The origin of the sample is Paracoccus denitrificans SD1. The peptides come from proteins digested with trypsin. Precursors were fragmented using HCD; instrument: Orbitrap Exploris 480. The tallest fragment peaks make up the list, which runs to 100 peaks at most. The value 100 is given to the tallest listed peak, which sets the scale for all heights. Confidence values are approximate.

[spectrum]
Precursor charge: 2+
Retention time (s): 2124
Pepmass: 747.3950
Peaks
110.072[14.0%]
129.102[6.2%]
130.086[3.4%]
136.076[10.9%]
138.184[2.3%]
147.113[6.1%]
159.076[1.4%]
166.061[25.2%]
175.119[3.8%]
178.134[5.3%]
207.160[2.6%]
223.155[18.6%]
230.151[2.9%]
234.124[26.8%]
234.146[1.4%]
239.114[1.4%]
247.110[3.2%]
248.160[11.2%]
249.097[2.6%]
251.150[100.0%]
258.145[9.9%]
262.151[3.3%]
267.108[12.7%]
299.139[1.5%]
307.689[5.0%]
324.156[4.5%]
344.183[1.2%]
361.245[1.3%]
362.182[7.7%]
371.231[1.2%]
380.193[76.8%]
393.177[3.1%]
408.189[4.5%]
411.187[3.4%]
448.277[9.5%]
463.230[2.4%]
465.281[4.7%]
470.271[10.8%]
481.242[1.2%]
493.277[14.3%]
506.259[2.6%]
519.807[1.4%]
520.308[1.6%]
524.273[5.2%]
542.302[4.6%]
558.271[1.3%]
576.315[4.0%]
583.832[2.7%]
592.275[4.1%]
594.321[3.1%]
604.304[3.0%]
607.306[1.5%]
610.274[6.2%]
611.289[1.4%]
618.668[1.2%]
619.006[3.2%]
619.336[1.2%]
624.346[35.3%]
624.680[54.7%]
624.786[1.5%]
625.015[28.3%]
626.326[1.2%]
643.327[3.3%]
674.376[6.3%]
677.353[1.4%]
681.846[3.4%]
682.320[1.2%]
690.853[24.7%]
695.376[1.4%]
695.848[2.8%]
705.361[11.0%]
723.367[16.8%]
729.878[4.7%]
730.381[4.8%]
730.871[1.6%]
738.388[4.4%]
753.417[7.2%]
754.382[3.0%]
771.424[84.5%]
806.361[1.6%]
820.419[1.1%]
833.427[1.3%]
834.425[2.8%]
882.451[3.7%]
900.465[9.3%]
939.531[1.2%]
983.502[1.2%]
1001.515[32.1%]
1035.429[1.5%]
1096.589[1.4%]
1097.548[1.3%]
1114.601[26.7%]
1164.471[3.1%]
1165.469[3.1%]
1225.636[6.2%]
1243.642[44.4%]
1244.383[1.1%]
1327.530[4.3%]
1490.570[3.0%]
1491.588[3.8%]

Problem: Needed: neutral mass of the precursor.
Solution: 1492.775 Da, which is the difference m/z − 1.00728 multiplied by 2.

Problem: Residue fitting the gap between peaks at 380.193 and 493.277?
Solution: The distance between the peaks is 113.084, which fits the residue mass of leucine or isoleucine (L/I), 113.084.

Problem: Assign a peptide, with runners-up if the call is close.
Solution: LHEITEPPESLTK - 99%

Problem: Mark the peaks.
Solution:
147.113	y1
248.160	y2
361.245	y3
448.277	y4
674.376	y6
771.424	y7
900.465	y8
1001.515	y9
1114.601	y10
1243.642	y11
690.853	y12++
251.150	b2
380.193	b3
493.277	b4
594.321	b5
723.367	b6
820.419	b7
129.102	y1-H2O
130.086	y1-NH3
230.151	y2-H2O
753.417	y7-H2O
882.451	y8-H2O
983.502	y9-H2O
1096.589	y10-H2O
1225.636	y11-H2O
681.846	y12-H2O++
576.315	b5-H2O
705.361	b6-H2O
558.271	b10-H2O++
223.155	a2
465.281	a4
695.376	a6
738.388	prec-H2O++
239.114	int HE-CO
249.097	int HE-H2O
267.108	int HE
324.156	int EPP
344.183	int EIT
411.187	int PPES
481.242	int HEIT
524.273	int PPESL
110.072	Imm-H

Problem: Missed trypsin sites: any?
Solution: Zero missed sites.